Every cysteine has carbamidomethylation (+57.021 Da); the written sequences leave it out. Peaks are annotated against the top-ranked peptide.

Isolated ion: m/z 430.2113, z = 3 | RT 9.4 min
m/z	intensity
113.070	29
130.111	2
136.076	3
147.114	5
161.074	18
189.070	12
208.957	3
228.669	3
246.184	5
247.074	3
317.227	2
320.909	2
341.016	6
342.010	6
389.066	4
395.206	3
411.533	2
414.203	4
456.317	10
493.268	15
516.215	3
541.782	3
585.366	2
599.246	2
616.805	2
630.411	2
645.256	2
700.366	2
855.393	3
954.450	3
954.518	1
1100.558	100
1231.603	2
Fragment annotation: y1 +K (147.11), y2 +V (246.18), y4 +PI (456.32), y5 +E (585.37), y8²⁺ +ERD (493.27), y9 +D (1100.56), y10 +M (1231.60), b2 +GM (189.07), y9-H2O²⁺ (541.78), a2 (161.07), internal MD (247.07)
Peptide call: GMDERDEPIVK
Posterior probability: 0.99
Competing matches: none close
Mods: none; Chemical formula: C53H89N15O20S; Calculated monoisotopic mass: 1287.6129 Da; Measured neutral mass: 1287.612 Da

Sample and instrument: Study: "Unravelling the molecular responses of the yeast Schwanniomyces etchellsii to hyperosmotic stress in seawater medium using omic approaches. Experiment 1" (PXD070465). Sample details: organism: Schwanniomyces etchellsii; strain: CECT 11406; material: yeast cells. Enzymatic digestion was performed using trypsin. Source instrument: TripleTOF 6600+.